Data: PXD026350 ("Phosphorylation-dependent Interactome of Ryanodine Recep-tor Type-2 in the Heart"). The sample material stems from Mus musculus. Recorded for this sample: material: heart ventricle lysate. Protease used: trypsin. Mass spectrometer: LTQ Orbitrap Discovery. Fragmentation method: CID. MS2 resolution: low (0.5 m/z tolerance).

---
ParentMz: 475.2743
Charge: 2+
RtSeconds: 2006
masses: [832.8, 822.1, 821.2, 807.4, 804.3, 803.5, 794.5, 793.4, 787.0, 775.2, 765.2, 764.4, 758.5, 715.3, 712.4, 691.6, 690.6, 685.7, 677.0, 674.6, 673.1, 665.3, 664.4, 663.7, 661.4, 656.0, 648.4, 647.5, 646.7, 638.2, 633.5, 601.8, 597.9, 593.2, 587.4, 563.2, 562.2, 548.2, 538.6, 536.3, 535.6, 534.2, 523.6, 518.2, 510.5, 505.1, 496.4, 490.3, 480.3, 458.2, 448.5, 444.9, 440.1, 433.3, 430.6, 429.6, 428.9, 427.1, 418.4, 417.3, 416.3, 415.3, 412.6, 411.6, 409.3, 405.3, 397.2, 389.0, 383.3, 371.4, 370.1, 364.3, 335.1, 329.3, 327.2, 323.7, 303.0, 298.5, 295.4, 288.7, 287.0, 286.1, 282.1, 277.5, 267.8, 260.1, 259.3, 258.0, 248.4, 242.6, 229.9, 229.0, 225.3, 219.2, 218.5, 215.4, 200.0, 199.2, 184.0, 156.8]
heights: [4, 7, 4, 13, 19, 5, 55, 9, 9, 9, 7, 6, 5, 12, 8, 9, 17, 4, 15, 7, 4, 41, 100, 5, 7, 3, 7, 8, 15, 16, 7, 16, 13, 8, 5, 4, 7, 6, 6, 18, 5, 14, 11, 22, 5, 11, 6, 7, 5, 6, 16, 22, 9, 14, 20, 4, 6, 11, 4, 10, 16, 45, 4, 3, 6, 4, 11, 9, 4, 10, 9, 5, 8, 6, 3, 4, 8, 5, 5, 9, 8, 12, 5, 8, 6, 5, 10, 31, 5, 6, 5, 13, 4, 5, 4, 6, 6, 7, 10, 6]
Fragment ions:
664.4 → y5
793.4 → y6 +E
286.1 → b2 +[Carbamidomethyl]-VE
415.3 → b3 +E
562.2 → b4 +F
690.6 → b5 +K
803.5 → b6 +L
397.2 → b3-H2O
258.0 → a2
416.3 → b3 13C
665.3 → y5 13C
691.6 → b5 13C
Possible peptides:
1. [Carbamidomethyl]-VEEFKLK, 0.85
Explained intensity: 28%
Bond coverage: 6 of 6
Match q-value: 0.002
Order not shown by the fragments: none